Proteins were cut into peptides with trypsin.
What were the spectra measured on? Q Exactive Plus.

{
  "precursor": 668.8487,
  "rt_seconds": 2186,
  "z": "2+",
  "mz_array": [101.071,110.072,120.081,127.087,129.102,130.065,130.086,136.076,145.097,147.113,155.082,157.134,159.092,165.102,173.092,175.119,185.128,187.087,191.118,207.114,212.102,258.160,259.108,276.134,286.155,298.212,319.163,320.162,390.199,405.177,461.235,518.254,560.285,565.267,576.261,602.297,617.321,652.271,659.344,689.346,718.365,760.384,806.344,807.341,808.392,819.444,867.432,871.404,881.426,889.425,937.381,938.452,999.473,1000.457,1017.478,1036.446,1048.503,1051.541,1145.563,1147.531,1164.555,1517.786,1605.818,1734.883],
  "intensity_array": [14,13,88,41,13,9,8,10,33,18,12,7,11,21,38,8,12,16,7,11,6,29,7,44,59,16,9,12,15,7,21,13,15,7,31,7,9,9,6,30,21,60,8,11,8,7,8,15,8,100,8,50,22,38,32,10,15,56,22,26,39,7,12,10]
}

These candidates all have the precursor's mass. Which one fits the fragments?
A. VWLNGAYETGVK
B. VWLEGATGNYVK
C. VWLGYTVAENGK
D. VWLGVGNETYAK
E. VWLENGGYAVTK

VWLGYTVAENGK, choice C. Matches (b and y ions) = 4 for A, 4 for B, 9 for C, 5 for D and 4 for E.

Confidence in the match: 0.99
Annotated peaks:
147.11	y1
518.25	y5
617.32	y6
718.37	y7
881.43	y8
938.45	y9
1051.54	y10
286.16	b2
819.44	b7
129.10	y1-18
130.09	y1-17
258.16	a2
136.08	Imm-Y
159.09	Imm-W